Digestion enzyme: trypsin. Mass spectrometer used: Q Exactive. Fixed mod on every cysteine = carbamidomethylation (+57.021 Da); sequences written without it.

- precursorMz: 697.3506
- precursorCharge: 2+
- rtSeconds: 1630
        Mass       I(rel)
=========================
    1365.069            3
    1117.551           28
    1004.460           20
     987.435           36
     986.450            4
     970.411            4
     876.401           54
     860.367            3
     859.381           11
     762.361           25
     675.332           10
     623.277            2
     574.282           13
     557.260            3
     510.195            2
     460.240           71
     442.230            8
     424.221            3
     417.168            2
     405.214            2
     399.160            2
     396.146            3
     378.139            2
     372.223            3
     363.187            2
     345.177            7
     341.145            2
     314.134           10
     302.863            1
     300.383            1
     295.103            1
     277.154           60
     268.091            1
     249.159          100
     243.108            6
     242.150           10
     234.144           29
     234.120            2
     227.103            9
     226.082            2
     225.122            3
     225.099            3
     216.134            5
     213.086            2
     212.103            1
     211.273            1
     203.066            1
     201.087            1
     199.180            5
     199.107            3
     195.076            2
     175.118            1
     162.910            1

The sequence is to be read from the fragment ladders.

The precursor's neutral mass is 1392.687 Da, given m/z 697.3506 and charge 2+.

y ladder, read from the C-terminal end, beginning with water plus a proton (19.018):
y2 234.144: +215.126 = possibly K + S
y3 363.187: +129.043 = E
y4 460.240: +97.053 = P
y5 574.282: +114.042 = N
y6 675.332: +101.050 = T
y7 762.361: +87.029 = S
y8 876.401: +114.040 = N
y9 1004.460: +128.059 = Q
y10 1117.551: +113.091 = L/I
Taking the last y ion from MH+ leaves 276.14 = possibly L/I + Y

Together the steps give [276.14 Da]LQNSTNPE[215.126 Da], with each open stretch written as its mass. Any L could be I.

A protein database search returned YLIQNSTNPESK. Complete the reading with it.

YL weighs 276.147, for the gap of 276.14.
SK weighs 215.127, for the gap of 215.126.
Calculated mass 1392.689 Da; observed 1392.687 Da.

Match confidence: 99%
Peak labels:
234.144 → y_2 +SK
363.187 → y_3 +E
460.240 → y_4 +P
574.282 → y_5 +N
675.332 → y_6 +T
762.361 → y_7 +S
876.401 → y_8 +N
1004.460 → y_9 +Q
1117.551 → y_10 +I
277.154 → b_2 +YL
216.134 → y_2-H2O
345.177 → y_3-H2O
442.230 → y_4-H2O
557.260 → y_5-NH3
859.381 → y_8-NH3
986.450 → y_9-H2O
987.435 → y_9-NH3
372.223 → b_3-H2O
249.159 → a_2
199.107 → PE-CO internal
212.103 → NP internal
227.103 → PE internal
242.150 → IQ internal
243.108 → QN internal
314.134 → PES internal
341.145 → NPE internal